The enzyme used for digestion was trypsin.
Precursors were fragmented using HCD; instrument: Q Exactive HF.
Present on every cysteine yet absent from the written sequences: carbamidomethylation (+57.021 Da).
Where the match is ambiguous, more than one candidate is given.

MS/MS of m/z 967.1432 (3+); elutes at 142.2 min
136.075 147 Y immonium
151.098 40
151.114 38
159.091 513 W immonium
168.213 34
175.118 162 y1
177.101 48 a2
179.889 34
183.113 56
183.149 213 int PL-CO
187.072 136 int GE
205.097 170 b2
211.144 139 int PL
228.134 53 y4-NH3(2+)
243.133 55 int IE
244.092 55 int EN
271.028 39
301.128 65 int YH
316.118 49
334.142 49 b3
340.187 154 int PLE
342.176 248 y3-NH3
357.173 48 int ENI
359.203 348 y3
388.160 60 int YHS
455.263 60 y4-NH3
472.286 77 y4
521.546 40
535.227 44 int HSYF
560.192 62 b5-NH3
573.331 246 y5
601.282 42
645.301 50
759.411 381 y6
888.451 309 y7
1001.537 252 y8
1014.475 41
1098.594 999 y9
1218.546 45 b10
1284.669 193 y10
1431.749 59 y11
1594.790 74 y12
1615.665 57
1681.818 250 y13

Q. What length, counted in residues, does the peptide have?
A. Peptide length = 23 residues.

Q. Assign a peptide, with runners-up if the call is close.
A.
* FGEENIEVYHSYFWPLEWTIPSR | 90%

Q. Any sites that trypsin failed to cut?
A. The peptide contains none.

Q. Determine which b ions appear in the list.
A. b2, b3 and b10.